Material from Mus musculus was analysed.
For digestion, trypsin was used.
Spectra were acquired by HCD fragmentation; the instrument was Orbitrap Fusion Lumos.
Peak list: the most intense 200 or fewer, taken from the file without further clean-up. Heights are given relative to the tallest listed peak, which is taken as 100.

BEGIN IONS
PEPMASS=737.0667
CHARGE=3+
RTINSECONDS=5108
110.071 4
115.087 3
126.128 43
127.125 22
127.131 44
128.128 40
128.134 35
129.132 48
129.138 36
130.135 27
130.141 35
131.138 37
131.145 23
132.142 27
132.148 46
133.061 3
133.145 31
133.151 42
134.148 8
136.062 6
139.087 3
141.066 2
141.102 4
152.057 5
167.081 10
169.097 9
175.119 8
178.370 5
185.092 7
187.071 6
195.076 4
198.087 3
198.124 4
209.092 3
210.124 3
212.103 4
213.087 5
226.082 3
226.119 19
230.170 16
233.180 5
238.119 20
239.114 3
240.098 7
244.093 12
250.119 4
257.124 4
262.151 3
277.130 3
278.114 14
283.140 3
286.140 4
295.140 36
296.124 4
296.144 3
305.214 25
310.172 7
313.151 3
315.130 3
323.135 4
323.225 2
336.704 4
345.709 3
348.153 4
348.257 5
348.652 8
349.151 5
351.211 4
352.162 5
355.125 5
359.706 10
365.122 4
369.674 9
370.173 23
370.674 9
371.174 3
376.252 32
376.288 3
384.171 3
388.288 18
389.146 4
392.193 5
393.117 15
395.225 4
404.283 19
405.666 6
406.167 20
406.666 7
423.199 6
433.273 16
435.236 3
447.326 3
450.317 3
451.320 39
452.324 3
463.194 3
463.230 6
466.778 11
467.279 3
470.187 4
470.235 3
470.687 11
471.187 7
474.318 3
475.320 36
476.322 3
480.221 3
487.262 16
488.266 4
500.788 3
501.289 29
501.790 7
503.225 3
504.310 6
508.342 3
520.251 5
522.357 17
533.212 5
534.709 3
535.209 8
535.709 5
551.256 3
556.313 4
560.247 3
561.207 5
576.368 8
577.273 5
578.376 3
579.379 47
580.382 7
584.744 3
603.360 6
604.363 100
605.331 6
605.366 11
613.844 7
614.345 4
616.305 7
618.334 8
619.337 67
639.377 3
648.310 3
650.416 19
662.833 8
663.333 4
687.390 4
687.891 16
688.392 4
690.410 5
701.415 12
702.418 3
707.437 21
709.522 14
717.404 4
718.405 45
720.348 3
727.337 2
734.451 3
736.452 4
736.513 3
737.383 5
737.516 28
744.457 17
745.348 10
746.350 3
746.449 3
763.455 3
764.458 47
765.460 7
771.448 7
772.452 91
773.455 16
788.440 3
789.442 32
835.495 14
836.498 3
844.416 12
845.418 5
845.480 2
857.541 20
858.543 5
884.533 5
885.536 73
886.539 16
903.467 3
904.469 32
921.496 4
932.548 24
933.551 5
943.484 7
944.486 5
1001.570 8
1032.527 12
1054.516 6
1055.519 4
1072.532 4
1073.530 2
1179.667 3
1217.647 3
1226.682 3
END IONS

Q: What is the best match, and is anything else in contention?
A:
  (+304.21)-AVEPALPQS(+79.97)PAGGAGAK(+304.21), probability 0.99

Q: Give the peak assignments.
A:
reporter: 126.128
reporter: 127.125
reporter: 127.131
reporter: 128.128
reporter: 128.134
reporter: 129.132
reporter: 129.138
reporter: 130.135
reporter: 130.141
reporter: 131.138
reporter: 131.145
reporter: 132.142
reporter: 132.148
reporter: 133.145
reporter: 133.151
reporter: 134.148
internal PA-CO: 141.102
internal PA: 169.097
internal PQ-CO: 198.124
internal PQ: 226.119
internal AGGA: 257.124
internal PAGG: 283.140
tag ion: 305.214
y5-NH3 2+: 345.709
a1: 348.257
b1: 376.252
internal PQS(+79.97): 393.117
a2: 447.326
y1: 451.320
y1 iso1: 452.324
y8 2+: 466.778
y8 2+ iso1: 467.279
b2: 475.320
b2 iso1: 476.322
y9-H3PO4 2+: 501.289
y9-H3PO4 2+ iso1: 501.790
y2: 522.357
internal PQS(+79.97)PA: 561.207
a3: 576.368
y3: 579.379
y3 iso1: 580.382
b3: 604.363
b3 iso1: 605.366
y11-H3PO4 2+: 613.844
y11-H3PO4 2+ iso1: 614.345
y4: 650.416
y11 2+: 662.833
y11 2+ iso1: 663.333
y5-NH3: 690.410
b4: 701.415
b4 iso1: 702.418
y5: 707.437
a5: 744.457
y6: 764.458
y6 iso1: 765.460
b5: 772.452
b5 iso1: 773.455
y7: 835.495
y7 iso1: 836.498
a6: 857.541
a6 iso1: 858.543
b6: 885.536
b6 iso1: 886.539
y8: 932.548
y8 iso1: 933.551
y9-H3PO4: 1001.570
b9-H3PO4: 1179.667
y11-H3PO4: 1226.682

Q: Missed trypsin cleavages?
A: None were missed.

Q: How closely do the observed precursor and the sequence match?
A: Calculation gives m/z 737.0673, hence an error of -0.8 ppm.

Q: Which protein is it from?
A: Ribosome biogenesis protein SLX9 homolog (Slx9, P58468), residues 30 to 46.

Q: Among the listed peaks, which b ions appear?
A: b1, b2, b3, b4, b5 and b6.